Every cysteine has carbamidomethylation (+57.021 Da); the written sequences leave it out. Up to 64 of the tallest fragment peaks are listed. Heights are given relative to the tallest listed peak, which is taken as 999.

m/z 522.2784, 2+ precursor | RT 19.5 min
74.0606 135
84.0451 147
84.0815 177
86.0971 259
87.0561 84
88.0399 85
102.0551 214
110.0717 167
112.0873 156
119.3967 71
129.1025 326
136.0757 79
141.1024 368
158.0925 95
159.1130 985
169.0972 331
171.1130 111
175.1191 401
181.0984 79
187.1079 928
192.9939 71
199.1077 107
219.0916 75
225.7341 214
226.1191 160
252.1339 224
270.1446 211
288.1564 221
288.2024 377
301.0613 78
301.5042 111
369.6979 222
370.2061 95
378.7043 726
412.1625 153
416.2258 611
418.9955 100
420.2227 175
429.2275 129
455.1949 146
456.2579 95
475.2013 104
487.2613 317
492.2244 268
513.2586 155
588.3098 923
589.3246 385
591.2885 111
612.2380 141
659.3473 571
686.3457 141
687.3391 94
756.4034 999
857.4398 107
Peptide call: SVTPATAPSGR
Confidence: 99%
Runners-up: none
Modified residues: none | Chemical formula: C43H74N14O16 | Calculated monoisotopic mass: 1042.5407 Da | Share of listed intensity explained: 62% | Precursor neutral mass: 1042.542 Da | Residues the ladder does not order: S1-V2, P8-G10
Fragment assignments:
* 756.4034 = y8
* 159.1130 = a2
* 187.1079 = b2
* 588.3098 = y6
* 378.7043 = y8 2+
* 416.2258 = y4
* 659.3473 = y7
* 175.1191 = y1
* 169.0972 = b2-H2O
* 487.2613 = y5
* 369.6979 = y8-H2O 2+
* 288.1564 = b3
* 270.1446 = b3-H2O
* 420.2227 = y9-H2O 2+
* 112.0873 = immonium R-NH3
* 74.0606 = immonium T
* 429.2275 = y9 2+
* 171.1130 = TP-CO internal
* 199.1077 = TP internal
* 857.4398 = y9
* 158.0925 = y1-NH3
* 181.0984 = TP-H2O internal

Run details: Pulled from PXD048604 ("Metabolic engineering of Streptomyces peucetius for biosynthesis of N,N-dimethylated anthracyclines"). The sample material stems from Streptomyces peucetius subsp. caesius. The protease here was trypsin. Instrument: Q Exactive HF (fragmentation by HCD).